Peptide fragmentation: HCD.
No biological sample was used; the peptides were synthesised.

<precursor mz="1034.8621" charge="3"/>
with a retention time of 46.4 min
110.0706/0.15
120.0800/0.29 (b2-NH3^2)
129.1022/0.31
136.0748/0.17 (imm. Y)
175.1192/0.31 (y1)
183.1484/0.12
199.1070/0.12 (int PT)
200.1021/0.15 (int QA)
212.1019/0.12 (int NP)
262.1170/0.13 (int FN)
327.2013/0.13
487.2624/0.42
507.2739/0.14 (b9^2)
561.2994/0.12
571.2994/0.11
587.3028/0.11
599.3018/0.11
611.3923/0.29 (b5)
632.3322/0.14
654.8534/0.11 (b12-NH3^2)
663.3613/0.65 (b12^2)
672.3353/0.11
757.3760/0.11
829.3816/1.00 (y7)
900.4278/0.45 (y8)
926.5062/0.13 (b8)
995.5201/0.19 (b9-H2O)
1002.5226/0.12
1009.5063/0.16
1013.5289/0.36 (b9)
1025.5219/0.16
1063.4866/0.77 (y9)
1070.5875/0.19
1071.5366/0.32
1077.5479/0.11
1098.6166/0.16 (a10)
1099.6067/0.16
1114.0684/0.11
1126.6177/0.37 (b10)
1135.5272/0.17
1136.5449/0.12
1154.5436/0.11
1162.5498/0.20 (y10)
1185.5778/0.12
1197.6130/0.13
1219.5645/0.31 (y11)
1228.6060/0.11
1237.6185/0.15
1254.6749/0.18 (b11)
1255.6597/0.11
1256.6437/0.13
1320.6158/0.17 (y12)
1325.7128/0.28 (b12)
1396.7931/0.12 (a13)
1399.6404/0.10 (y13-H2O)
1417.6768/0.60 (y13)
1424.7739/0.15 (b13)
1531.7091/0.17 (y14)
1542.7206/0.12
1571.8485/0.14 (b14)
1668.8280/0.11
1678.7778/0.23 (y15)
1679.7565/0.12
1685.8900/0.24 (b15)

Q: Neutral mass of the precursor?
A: 3101.564 Da, i.e. (m/z − 1.00728) × 3.

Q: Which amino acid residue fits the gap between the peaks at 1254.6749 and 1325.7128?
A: The step is 71.0379; alanine (A) has residue mass 71.0371 and matches it.

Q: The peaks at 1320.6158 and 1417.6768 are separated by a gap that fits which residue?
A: They sit 97.0610 apart, and that matches proline (P) (residue mass 97.0528).

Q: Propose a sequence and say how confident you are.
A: RVEIISNNSIQAVFNPTGVYAPSGYSYR
Estimated probability: 0.99

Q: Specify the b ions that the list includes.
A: b5, b8, b9, b10, b11, b12, b13, b14 and b15.

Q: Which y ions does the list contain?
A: y1, y7, y8, y9, y10, y11, y12, y13, y14 and y15.